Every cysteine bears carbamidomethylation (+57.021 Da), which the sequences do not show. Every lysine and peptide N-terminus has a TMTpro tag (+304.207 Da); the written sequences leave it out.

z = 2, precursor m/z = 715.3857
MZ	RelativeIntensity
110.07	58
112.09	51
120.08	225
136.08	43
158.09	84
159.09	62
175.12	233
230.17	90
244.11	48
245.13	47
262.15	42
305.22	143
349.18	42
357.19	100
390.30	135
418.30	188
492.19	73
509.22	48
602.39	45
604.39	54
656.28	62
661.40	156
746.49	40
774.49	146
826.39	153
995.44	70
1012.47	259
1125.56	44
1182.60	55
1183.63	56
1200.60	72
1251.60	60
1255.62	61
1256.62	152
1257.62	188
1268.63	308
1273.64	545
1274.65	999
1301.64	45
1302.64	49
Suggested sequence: LWGLFCSSR
Confidence in the match: 0.99
Formula: C59[13C]7H101N15[15N]2O16S
Precursor error: +4.2 ppm
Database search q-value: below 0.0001
Protein match: Solute carrier family 12 member 5 (Slc12a5, Q91V14)
Location: 340-348
Taxon: Mus musculus
Measured neutral mass: 1428.757 Da
Labelled peaks: 112.09 imm. R-NH3; 120.08 imm. F; 158.09 y1-NH3+; 159.09 imm. W; 175.12 y1+; 244.11 WG internal; 245.13 y2-NH3+; 262.15 y2+; 305.22 tag ion; 349.18 y3+; 357.19 WGL internal; 390.30 a1+; 418.30 b1+; 492.19 y4-NH3+; 509.22 y4+; 604.39 b2+; 656.28 y5+; 661.40 b3+; 746.49 a4+; 774.49 b4+; 826.39 y7+; 995.44 y8-NH3+; 1012.47 y8+

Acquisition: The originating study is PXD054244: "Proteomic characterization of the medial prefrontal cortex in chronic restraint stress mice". The analysed material came from Mus musculus. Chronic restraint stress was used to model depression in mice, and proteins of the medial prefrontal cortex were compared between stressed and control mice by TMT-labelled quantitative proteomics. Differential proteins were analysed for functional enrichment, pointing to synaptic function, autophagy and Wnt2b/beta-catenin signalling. Conditions of this sample: material: medial prefrontal cortex. The protease here was trypsin. Instrument used: Orbitrap Fusion Lumos.